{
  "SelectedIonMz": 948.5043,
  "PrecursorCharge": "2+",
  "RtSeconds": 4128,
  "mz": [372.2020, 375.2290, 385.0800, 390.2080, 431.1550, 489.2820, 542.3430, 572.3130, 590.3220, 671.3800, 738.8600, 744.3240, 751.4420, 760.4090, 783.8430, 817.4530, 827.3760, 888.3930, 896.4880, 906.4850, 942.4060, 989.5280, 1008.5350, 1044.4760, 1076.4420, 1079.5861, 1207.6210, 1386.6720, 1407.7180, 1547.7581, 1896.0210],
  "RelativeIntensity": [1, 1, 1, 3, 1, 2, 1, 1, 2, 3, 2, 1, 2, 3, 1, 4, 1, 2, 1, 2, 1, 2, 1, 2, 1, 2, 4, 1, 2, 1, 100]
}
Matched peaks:
375.2290  y3
760.4090  y7
1008.5350  y9
1079.5861  y10
1207.6210  y11
1407.7180  y13
390.2080  b3
489.2820  b4
590.3220  b5
817.4530  b7
989.5280  b9
372.2020  b3-H2O
572.3130  b5-H2O
671.3800  b6-H2O
1896.0210  p
Proposed peptides: {"NKFVTVQATFGTQVVEK": 0.99}
Formula: C86H138N22O26
Error: -11.2 ppm
Intensity explained: 85%
Bond coverage: 9 of 16
From protein: Complement C3 (C3, P01024)
Position in protein: 103-119
Protein's organism: Homo sapiens
Precursor neutral mass: 1894.994 Da
Residues the ladder does not order: N1-F3, G11-V14, V15-K17

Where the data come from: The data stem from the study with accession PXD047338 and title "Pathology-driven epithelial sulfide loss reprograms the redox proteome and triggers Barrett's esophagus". The sample analysed here came from Homo sapiens. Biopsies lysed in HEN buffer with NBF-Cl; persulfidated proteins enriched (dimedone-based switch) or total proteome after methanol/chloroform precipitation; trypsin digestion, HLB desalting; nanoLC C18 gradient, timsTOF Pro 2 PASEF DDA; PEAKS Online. Sample conditions: material: esophageal biopsy. Proteins were subjected to digestion with trypsin. Data acquired on timsTOF Pro 2.